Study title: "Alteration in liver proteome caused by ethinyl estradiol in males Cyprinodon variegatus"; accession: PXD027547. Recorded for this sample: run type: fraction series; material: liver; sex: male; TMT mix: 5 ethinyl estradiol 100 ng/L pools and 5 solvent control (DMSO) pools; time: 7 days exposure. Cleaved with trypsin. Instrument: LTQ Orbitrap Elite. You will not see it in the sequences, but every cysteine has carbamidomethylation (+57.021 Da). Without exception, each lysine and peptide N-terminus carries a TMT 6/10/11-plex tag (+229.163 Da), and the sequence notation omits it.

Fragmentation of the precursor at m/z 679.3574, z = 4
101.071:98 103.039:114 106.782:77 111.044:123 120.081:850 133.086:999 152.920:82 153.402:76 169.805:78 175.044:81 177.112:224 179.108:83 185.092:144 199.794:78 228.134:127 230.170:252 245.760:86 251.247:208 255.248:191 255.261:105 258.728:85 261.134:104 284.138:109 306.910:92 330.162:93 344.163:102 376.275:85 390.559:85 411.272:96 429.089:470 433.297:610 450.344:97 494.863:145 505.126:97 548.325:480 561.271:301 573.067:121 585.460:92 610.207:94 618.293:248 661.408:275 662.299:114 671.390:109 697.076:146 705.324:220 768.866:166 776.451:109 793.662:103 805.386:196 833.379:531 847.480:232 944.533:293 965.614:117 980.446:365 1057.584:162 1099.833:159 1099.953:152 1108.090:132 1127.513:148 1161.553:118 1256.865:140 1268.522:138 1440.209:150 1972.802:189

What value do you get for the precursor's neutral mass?
(m/z − 1.00728) × 4 = 2713.400 Da.

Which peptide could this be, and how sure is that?
DTN[Deamidated]GSQFFITTVQTPWLDGK
Confidence: 95%

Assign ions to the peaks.
376.275 (y1+), 433.297 (y2+), 548.325 (y3+), 661.408 (y4+), 847.480 (y5+), 944.533 (y6+), 561.271 (b3+), 618.293 (b4+), 705.324 (b5+), 833.379 (b6+), 980.446 (b7+), 1127.513 (b8+), 805.386 (a6+), 101.071 (Imm-Q), 120.081 (Imm-F), 230.170 (intact tag)

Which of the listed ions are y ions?
y1, y2, y3, y4, y5 and y6.

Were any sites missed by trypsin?
No, none.

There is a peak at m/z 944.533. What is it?
At m/z 944.533 the ion is y6+, which denotes the last 6 residues (PWLDGK), charge 1+.

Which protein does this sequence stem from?
Peptidyl-prolyl cis-trans isomerase (A0A3Q2C785), residues 146 to 165.